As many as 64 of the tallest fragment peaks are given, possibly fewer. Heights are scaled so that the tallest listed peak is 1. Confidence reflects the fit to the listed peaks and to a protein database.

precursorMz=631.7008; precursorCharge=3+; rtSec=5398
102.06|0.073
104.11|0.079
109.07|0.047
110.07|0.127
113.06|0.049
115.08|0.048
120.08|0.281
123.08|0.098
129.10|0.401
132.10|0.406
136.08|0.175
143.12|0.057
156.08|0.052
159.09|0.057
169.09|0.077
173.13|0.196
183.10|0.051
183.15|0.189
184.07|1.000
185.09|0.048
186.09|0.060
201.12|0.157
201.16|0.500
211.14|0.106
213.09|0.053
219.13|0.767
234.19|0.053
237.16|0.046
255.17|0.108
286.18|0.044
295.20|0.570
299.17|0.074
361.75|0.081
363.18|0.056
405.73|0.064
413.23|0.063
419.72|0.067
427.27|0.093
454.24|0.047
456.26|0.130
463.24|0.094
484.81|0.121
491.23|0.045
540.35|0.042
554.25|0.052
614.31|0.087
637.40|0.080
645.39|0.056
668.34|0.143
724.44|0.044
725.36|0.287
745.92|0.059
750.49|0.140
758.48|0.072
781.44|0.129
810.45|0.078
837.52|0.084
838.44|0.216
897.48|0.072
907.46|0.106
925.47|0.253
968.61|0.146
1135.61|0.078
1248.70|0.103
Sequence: GRELPDGLSPLLKNAISL
Confidence: 0.99
Molecular formula: C84H145N23O26
Calculated mass: 1892.0731 Da
Cleavages seen: 11 of 17
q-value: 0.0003
Protein's organism: Mus musculus
Precursor neutral mass: 1892.081 Da
Fragment matches:
- 102.06: Imm-E
- 132.10: y1
- 201.12: y2-18
- 219.13: y2
- 299.17: int NAI
- 363.18: b7^2
- 419.72: b8^2
- 427.27: int LKNA
- 454.24: b9-18^2
- 456.26: b4
- 463.24: b9^2
- 484.81: y9^2
- 637.40: int PLLKNA
- 645.39: y6
- 668.34: b6
- 725.36: b7
- 745.92: b14^2
- 758.48: y7
- 781.44: b15^2
- 810.45: a8
- 838.44: b8
- 897.48: a9
- 907.46: b9-18
- 925.47: b9
- 968.61: y9
- 1135.61: b11
- 1248.70: b12

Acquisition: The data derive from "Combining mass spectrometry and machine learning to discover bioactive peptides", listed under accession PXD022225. The specimen is from Mus musculus. The sample: material: brain; strain: C57BL/KS; genotype: Lepr db/+; health: lean control; time: age 15 weeks. The experiment did not involve protease digestion of the sample. Acquired with HCD fragmentation.